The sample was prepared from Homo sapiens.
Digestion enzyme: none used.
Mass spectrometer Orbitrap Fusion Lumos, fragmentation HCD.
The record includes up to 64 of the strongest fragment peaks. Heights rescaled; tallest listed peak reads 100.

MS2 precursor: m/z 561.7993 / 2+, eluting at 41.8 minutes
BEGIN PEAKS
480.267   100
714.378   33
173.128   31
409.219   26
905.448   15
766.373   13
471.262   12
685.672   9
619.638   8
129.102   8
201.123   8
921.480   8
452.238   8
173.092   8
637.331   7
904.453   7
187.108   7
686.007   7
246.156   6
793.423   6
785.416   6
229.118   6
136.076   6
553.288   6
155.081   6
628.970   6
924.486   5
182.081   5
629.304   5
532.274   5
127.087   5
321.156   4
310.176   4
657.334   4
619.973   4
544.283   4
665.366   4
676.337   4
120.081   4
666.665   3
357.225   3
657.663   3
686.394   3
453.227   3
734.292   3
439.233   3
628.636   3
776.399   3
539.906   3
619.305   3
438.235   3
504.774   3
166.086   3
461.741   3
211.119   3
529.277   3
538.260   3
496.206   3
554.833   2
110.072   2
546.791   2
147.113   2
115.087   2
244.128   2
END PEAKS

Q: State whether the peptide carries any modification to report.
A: No modifications to list.

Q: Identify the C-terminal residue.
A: Y, that is, tyrosine.

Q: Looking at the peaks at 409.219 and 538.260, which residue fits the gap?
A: They sit 129.041 apart, and that matches glutamate (E) (residue mass 129.043).

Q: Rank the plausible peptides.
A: SLREVEARY
Match confidence: 99%
Next best: n/a

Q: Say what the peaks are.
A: 182.081 is y(1)+; 409.219 is y(3)+; 538.260 is y(4)+; 637.331 is y(5)+; 766.373 is y(6)+; 461.741 is y(7)++; 201.123 is b(2)+; 357.225 is b(3)+; 714.378 is b(6)+; 785.416 is b(7)+; 471.262 is b(8)++; 321.156 is y(2)-NH3+; 905.448 is y(7)-NH3+; 453.227 is y(7)-NH3++; 924.486 is b(8)-NH3+; 173.128 is a(2)+; 553.288 is prec-NH3++; 229.118 is EV internal; 136.076 is imm(Y)

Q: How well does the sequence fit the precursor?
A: With a calculated m/z of 561.7987, the error comes to +1.0 ppm.

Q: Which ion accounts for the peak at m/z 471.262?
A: Identity of m/z 471.262: b(8)++ - the first 8 residues (SLREVEAR), charge 2+.